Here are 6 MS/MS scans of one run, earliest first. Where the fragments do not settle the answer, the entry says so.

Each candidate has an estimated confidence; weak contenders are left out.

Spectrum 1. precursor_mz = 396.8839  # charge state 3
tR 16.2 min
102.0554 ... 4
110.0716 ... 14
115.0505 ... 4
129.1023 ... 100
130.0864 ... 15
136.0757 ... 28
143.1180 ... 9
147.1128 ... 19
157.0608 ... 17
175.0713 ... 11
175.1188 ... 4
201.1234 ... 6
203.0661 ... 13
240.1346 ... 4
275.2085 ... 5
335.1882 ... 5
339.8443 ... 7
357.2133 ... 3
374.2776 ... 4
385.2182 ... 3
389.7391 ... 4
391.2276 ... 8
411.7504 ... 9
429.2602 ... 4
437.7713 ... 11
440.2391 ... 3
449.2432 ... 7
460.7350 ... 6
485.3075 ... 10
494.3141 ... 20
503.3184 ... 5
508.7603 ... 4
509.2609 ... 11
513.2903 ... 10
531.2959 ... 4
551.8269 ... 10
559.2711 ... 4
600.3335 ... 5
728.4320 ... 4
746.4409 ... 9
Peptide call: YKLDHEKQK
Confidence: very likely, 85%
Mass error: -0.0 ppm
Fragment matches:
102.0554 ... 4 <E immonium>
110.0716 ... 14 <H immonium>
115.0505 ... 4 <none>
129.1023 ... 100 <y1-H2O+>
130.0864 ... 15 <y1-NH3+>
136.0757 ... 28 <Y immonium>
143.1180 ... 9 <none>
147.1128 ... 19 <y1+>
157.0608 ... 17 <none>
175.0713 ... 11 <none>
175.1188 ... 4 <none>
201.1234 ... 6 <none>
203.0661 ... 13 <none>
240.1346 ... 4 <none>
275.2085 ... 5 <none>
335.1882 ... 5 <y5++>
339.8443 ... 7 <none>
357.2133 ... 3 <internal KLD>
374.2776 ... 4 <none>
385.2182 ... 3 <none>
389.7391 ... 4 <none>
391.2276 ... 8 <none>
411.7504 ... 9 <none>
429.2602 ... 4 <none>
437.7713 ... 11 <none>
440.2391 ... 3 <y7-H2O++>
449.2432 ... 7 <y7++>
460.7350 ... 6 <none>
485.3075 ... 10 <none>
494.3141 ... 20 <none>
503.3184 ... 5 <none>
508.7603 ... 4 <none>
509.2609 ... 11 <none>
513.2903 ... 10 <y8++>
531.2959 ... 4 <none>
551.8269 ... 10 <none>
559.2711 ... 4 <none>
600.3335 ... 5 <none>
728.4320 ... 4 <none>
746.4409 ... 9 <none>

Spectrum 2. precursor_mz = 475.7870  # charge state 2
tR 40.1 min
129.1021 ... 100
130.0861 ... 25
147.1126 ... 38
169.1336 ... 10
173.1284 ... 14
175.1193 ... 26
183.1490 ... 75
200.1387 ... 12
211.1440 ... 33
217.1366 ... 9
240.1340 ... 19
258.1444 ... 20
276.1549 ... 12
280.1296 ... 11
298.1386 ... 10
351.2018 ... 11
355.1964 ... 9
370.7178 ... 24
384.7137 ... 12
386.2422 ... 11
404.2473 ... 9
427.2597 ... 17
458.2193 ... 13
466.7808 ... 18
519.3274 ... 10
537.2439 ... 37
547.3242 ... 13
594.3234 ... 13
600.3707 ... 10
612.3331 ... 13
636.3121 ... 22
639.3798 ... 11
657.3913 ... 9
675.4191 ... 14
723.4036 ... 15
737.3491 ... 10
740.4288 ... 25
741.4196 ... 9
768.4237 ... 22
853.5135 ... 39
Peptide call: KAYLAGSIK
Confidence: toss-up, 45%
Other candidates: PLGSHRRK - long shot, 20%
More than one sequence is compatible with the scan.
Fragment matches (top candidate):
129.1021 ... 100 <y1-H2O+>
130.0861 ... 25 <y1-NH3+>
147.1126 ... 38 <y1+>
169.1336 ... 10 <none>
173.1284 ... 14 <none>
175.1193 ... 26 <none>
183.1490 ... 75 <none>
200.1387 ... 12 <b2+>
211.1440 ... 33 <none>
217.1366 ... 9 <none>
240.1340 ... 19 <none>
258.1444 ... 20 <none>
276.1549 ... 12 <none>
280.1296 ... 11 <none>
298.1386 ... 10 <none>
351.2018 ... 11 <none>
355.1964 ... 9 <none>
370.7178 ... 24 <none>
384.7137 ... 12 <none>
386.2422 ... 11 <y4-H2O+>
404.2473 ... 9 <y4+>
427.2597 ... 17 <none>
458.2193 ... 13 <none>
466.7808 ... 18 <p-H2O++>
519.3274 ... 10 <a5+>
537.2439 ... 37 <none>
547.3242 ... 13 <b5+>
594.3234 ... 13 <none>
600.3707 ... 10 <none>
612.3331 ... 13 <none>
636.3121 ... 22 <none>
639.3798 ... 11 <none>
657.3913 ... 9 <none>
675.4191 ... 14 <none>
723.4036 ... 15 <none>
737.3491 ... 10 <none>
740.4288 ... 25 <none>
741.4196 ... 9 <none>
768.4237 ... 22 <none>
853.5135 ... 39 <none>

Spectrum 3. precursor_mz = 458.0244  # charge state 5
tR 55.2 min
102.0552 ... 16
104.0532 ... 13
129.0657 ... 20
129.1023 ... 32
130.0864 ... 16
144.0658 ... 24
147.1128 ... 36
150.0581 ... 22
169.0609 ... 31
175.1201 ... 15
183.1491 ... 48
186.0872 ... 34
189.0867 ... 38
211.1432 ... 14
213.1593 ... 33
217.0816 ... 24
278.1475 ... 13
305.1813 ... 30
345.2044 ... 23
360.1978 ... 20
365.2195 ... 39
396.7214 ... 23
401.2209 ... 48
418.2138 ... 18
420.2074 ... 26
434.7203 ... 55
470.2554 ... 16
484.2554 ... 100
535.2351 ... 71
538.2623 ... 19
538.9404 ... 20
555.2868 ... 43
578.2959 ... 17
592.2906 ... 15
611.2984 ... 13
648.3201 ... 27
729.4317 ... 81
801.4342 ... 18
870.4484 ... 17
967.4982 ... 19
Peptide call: KKMEGDLNEM[+15.9949]EIQLNHANR
Confidence: toss-up, 50%
Other candidates: KKM[+15.9949]EGDLNEMEIQLNHANR - toss-up, 40%
The doubt is over which residue is modified.
Fragment matches (top candidate):
102.0552 ... 16 <E immonium>
104.0532 ... 13 <M immonium>
129.0657 ... 20 <none>
129.1023 ... 32 <b2++>
130.0864 ... 16 <b3+++>
144.0658 ... 24 <none>
147.1128 ... 36 <none>
150.0581 ... 22 <none>
169.0609 ... 31 <none>
175.1201 ... 15 <y1+>
183.1491 ... 48 <none>
186.0872 ... 34 <none>
189.0867 ... 38 <none>
211.1432 ... 14 <none>
213.1593 ... 33 <none>
217.0816 ... 24 <none>
278.1475 ... 13 <none>
305.1813 ... 30 <none>
345.2044 ... 23 <none>
360.1978 ... 20 <y3+>
365.2195 ... 39 <none>
396.7214 ... 23 <none>
401.2209 ... 48 <none>
418.2138 ... 18 <y7-NH3++>
420.2074 ... 26 <none>
434.7203 ... 55 <none>
470.2554 ... 16 <none>
484.2554 ... 100 <none>
535.2351 ... 71 <none>
538.2623 ... 19 <none>
538.9404 ... 20 <none>
555.2868 ... 43 <none>
578.2959 ... 17 <none>
592.2906 ... 15 <none>
611.2984 ... 13 <y5+>
648.3201 ... 27 <none>
729.4317 ... 81 <none>
801.4342 ... 18 <none>
870.4484 ... 17 <none>
967.4982 ... 19 <none>
Probable second peptide in the scan: DTPPKREEMVLDDSAK (4+, m/z 458.48): 147.1128 [y1+]; 217.0816 [b2+]; 305.1813 [y3+]; 420.2074 [y4+]; 535.2351 [y5+]; 648.3201 [y6+]

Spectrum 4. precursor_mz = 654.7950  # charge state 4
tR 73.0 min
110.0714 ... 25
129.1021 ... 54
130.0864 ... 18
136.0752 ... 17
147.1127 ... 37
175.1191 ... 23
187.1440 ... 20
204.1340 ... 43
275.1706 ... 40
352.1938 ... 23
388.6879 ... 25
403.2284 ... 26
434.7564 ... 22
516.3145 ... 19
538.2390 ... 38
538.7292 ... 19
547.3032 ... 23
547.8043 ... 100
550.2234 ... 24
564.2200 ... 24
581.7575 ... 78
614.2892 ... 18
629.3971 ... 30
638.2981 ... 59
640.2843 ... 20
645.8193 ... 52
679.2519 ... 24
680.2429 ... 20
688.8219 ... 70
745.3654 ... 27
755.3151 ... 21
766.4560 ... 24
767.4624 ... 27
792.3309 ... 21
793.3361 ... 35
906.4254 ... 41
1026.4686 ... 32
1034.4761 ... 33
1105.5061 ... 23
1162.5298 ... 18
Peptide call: LFHGHMDEC[+57.0215]LTISPSDSDDQRR
Confidence: very likely, 90%
Mass error: +0.6 ppm
Fragment matches:
110.0714 ... 25 <H immonium>
129.1021 ... 54 <none>
130.0864 ... 18 <none>
136.0752 ... 17 <none>
147.1127 ... 37 <none>
175.1191 ... 23 <y1+>
187.1440 ... 20 <none>
204.1340 ... 43 <none>
275.1706 ... 40 <none>
352.1938 ... 23 <none>
388.6879 ... 25 <y6++>
403.2284 ... 26 <none>
434.7564 ... 22 <none>
516.3145 ... 19 <none>
538.2390 ... 38 <y9++>
538.7292 ... 19 <none>
547.3032 ... 23 <none>
547.8043 ... 100 <none>
550.2234 ... 24 <none>
564.2200 ... 24 <b9++>
581.7575 ... 78 <y10++>
614.2892 ... 18 <none>
629.3971 ... 30 <none>
638.2981 ... 59 <y11++>
640.2843 ... 20 <none>
645.8193 ... 52 <none>
679.2519 ... 24 <none>
680.2429 ... 20 <none>
688.8219 ... 70 <y12++>
745.3654 ... 27 <y13++>
755.3151 ... 21 <none>
766.4560 ... 24 <none>
767.4624 ... 27 <none>
792.3309 ... 21 <none>
793.3361 ... 35 <none>
906.4254 ... 41 <none>
1026.4686 ... 32 <none>
1034.4761 ... 33 <none>
1105.5061 ... 23 <none>
1162.5298 ... 18 <none>

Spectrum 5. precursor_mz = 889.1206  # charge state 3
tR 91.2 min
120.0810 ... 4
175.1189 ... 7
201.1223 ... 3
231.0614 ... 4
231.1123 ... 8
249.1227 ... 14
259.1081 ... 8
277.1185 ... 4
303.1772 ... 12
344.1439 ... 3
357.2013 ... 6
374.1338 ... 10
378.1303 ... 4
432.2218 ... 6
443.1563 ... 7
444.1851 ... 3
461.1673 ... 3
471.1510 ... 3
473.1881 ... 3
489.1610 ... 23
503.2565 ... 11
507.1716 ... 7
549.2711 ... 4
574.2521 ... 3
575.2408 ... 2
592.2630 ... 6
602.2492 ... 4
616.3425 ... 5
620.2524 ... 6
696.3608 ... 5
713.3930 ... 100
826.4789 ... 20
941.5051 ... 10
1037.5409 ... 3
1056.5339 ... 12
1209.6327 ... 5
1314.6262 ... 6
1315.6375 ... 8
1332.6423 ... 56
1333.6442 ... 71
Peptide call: LSQDKQSLAEEQVTAFVNKPSMSK
Confidence: toss-up, 60%
Fragment matches:
120.0810 ... 4 <F immonium>
175.1189 ... 7 <none>
201.1223 ... 3 <b2+>
231.0614 ... 4 <none>
231.1123 ... 8 <none>
249.1227 ... 14 <none>
259.1081 ... 8 <none>
277.1185 ... 4 <none>
303.1772 ... 12 <none>
344.1439 ... 3 <none>
357.2013 ... 6 <none>
374.1338 ... 10 <none>
378.1303 ... 4 <none>
432.2218 ... 6 <none>
443.1563 ... 7 <none>
444.1851 ... 3 <none>
461.1673 ... 3 <none>
471.1510 ... 3 <none>
473.1881 ... 3 <none>
489.1610 ... 23 <none>
503.2565 ... 11 <none>
507.1716 ... 7 <none>
549.2711 ... 4 <y5+>
574.2521 ... 3 <none>
575.2408 ... 2 <none>
592.2630 ... 6 <none>
602.2492 ... 4 <none>
616.3425 ... 5 <none>
620.2524 ... 6 <none>
696.3608 ... 5 <none>
713.3930 ... 100 <none>
826.4789 ... 20 <none>
941.5051 ... 10 <none>
1037.5409 ... 3 <y9+>
1056.5339 ... 12 <none>
1209.6327 ... 5 <y11+>
1314.6262 ... 6 <none>
1315.6375 ... 8 <none>
1332.6423 ... 56 <none>
1333.6442 ... 71 <none>

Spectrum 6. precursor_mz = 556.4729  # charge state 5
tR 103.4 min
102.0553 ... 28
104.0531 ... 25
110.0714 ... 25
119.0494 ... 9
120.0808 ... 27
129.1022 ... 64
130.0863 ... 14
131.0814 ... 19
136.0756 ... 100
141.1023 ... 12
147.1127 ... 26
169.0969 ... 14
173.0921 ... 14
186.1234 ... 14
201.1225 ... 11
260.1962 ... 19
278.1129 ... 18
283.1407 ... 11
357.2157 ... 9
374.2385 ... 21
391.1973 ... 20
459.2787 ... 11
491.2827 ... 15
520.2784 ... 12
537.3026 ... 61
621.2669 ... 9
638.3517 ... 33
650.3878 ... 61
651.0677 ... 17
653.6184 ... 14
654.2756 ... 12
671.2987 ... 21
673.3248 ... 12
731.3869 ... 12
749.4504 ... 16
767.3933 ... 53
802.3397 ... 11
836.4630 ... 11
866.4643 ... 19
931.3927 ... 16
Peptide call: YDKIEDM[+15.9949]AMMTHLHEPAVLYNLK
Confidence: long shot, 35%
Other candidates: YDKIEDMAM[+15.9949]MTHLHEPAVLYNLK - long shot, 30%; YDKIEDMAMM[+15.9949]THLHEPAVLYNLK - long shot, 25%
The doubt is over which residue is modified.
Fragment matches (top candidate):
102.0553 ... 28 <E immonium>
104.0531 ... 25 <M immonium>
110.0714 ... 25 <H immonium>
119.0494 ... 9 <none>
120.0808 ... 27 <none>
129.1022 ... 64 <y1-H2O+>
130.0863 ... 14 <y1-NH3+>
131.0814 ... 19 <none>
136.0756 ... 100 <Y immonium>
141.1023 ... 12 <internal PA-CO>
147.1127 ... 26 <y1+>
169.0969 ... 14 <internal PA>
173.0921 ... 14 <none>
186.1234 ... 14 <none>
201.1225 ... 11 <none>
260.1962 ... 19 <y2+>
278.1129 ... 18 <internal YN>
283.1407 ... 11 <none>
357.2157 ... 9 <y3-NH3+>
374.2385 ... 21 <y3+>
391.1973 ... 20 <internal LYN>
459.2787 ... 11 <y8++>
491.2827 ... 15 <none>
520.2784 ... 12 <b4+>
537.3026 ... 61 <y4+>
621.2669 ... 9 <b15+++>
638.3517 ... 33 <none>
650.3878 ... 61 <y5+>
651.0677 ... 17 <none>
653.6184 ... 14 <b16+++>
654.2756 ... 12 <none>
671.2987 ... 21 <none>
673.3248 ... 12 <none>
731.3869 ... 12 <none>
749.4504 ... 16 <y6+>
767.3933 ... 53 <none>
802.3397 ... 11 <none>
836.4630 ... 11 <none>
866.4643 ... 19 <none>
931.3927 ... 16 <b15++>
Probable second peptide in the scan: NVQAEEMVEFSSGLK (3+, m/z 556.60): 491.2827 [y5+]; 638.3517 [y6+]; 671.2987 [b6+]; 767.3933 [y7+]; 802.3397 [b7+]; 866.4643 [y8+]

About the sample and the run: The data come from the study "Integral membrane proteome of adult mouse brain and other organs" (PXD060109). Source organism: Mus musculus. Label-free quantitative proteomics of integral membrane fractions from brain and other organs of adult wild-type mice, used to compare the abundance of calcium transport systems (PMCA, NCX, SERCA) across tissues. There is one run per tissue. Experimental condition: genotype: wild type; material: skeletal muscle; extract: integral membrane fraction (carbonate-extracted); time: adult. Digestion of the proteins employed trypsin.